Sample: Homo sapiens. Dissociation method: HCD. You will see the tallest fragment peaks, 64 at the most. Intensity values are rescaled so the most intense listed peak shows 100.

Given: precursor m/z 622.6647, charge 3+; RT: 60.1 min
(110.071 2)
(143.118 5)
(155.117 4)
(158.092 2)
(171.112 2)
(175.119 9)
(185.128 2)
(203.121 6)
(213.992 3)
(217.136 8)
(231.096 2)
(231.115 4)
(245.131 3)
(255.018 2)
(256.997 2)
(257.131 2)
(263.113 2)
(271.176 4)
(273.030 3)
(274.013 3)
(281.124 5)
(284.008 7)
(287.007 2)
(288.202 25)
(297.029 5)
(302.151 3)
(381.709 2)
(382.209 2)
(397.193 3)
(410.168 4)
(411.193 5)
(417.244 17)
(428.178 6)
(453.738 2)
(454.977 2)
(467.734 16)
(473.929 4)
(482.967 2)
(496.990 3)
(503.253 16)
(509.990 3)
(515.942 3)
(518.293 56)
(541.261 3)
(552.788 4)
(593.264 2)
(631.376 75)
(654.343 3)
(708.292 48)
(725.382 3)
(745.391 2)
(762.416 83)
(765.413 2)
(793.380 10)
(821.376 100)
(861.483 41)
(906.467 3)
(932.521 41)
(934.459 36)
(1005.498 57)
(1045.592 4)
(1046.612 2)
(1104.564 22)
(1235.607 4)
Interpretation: [Acetyl]-THPGTGDIIAVMITELR, probability 0.99
PTMs: acetylation on the N-terminus
Elemental formula: C81H136N22O26S
Share of listed intensity explained: 91%
Source protein: E3 ubiquitin-protein ligase RNF130 (RNF130, Q86XS8)
Residues: 145-161
Species: Homo sapiens
Observed mass: 1864.972 Da
Order not fixed by the main ion series: T1-H2, P3-G6
Fragment annotation:
(110.071 2) = imm H
(143.118 5) = AV-CO internal
(155.117 4) = n/a
(158.092 2) = y1-NH3
(171.112 2) = AV internal
(175.119 9) = y1
(185.128 2) = IA internal
(203.121 6) = VM-CO internal
(213.992 3) = n/a
(217.136 8) = MI-CO internal
(231.096 2) = TE internal
(231.115 4) = VM internal
(245.131 3) = MI internal
(255.018 2) = n/a
(256.997 2) = n/a
(257.131 2) = n/a
(263.113 2) = b2-H2O
(271.176 4) = y2-NH3
(273.030 3) = n/a
(274.013 3) = n/a
(281.124 5) = b2
(284.008 7) = n/a
(287.007 2) = n/a
(288.202 25) = y2
(297.029 5) = n/a
(302.151 3) = AVM internal
(381.709 2) = y6++
(382.209 2) = n/a
(397.193 3) = n/a
(410.168 4) = n/a
(411.193 5) = b8++
(417.244 17) = y3
(428.178 6) = PGTGD internal
(453.738 2) = n/a
(454.977 2) = n/a
(467.734 16) = b9++
(473.929 4) = n/a
(482.967 2) = n/a
(496.990 3) = n/a
(503.253 16) = b10++
(509.990 3) = n/a
(515.942 3) = n/a
(518.293 56) = y4
(541.261 3) = PGTGDI internal
(552.788 4) = b11++
(593.264 2) = b6
(631.376 75) = y5
(654.343 3) = n/a
(708.292 48) = b7
(725.382 3) = n/a
(745.391 2) = y6-NH3
(762.416 83) = y6
(765.413 2) = n/a
(793.380 10) = a8
(821.376 100) = b8
(861.483 41) = y7
(906.467 3) = a9
(932.521 41) = y8
(934.459 36) = b9
(1005.498 57) = b10
(1045.592 4) = n/a
(1046.612 2) = n/a
(1104.564 22) = b11
(1235.607 4) = b12